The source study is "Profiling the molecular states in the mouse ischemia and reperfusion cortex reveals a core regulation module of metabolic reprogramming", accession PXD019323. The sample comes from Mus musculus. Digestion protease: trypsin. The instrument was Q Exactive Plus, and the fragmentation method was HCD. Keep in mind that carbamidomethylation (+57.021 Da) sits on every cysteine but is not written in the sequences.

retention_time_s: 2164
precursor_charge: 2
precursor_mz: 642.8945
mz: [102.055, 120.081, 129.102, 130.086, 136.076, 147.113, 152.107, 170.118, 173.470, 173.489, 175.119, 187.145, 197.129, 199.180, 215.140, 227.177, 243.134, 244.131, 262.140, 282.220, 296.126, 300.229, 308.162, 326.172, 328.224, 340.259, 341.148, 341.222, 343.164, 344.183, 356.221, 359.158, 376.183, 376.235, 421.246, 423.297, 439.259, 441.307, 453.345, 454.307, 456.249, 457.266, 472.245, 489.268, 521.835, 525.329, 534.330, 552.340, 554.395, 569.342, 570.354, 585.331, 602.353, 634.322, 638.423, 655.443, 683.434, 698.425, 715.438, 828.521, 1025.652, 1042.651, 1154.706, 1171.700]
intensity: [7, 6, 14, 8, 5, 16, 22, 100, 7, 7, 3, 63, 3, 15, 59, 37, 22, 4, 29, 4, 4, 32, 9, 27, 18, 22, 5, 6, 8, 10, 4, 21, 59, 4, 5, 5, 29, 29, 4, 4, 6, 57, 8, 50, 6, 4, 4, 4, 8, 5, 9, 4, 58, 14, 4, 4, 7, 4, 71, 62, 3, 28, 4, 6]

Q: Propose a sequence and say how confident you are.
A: LEK(+86.04)LLLLNDK [0.90]

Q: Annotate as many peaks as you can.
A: 102.055 E immonium; 129.102 y1-18; 130.086 y1-17; 147.113 y1; 199.180 internal LL-28; 215.140 a2; 227.177 internal LL; 243.134 b2; 244.131 y2-18; 262.140 y2; 300.229 internal K(+86.04)L-28; 326.172 internal EK(+86.04)-18; 328.224 internal K(+86.04)L; 340.259 internal LLL; 341.222 internal LLN; 343.164 internal LND; 344.183 internal EK(+86.04); 359.158 y3-17; 376.183 y3; 439.259 b3-18; 441.307 internal K(+86.04)LL; 453.345 internal LLLL; 454.307 internal LLLN; 456.249 internal LLND; 457.266 b3; 472.245 y4-17; 489.268 y4; 521.835 y8^2; 552.340 b4-18; 554.395 internal K(+86.04)LLL; 570.354 b4; 585.331 y5-17; 602.353 y5; 655.443 a5; 683.434 b5; 715.438 y6; 828.521 y7; 1042.651 y8; 1171.700 y9

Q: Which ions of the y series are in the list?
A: y1, y2, y3, y4, y5, y6, y7, y8 and y9.

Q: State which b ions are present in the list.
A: b2, b3, b4 and b5.

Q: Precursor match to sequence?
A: We calculate m/z 642.8923, so the error is +3.4 ppm.

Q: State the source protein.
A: Kinesin heavy chain isoform 5C (Kif5c, P28738), residues 766 to 775 (other genes whose proteins hold it: 2).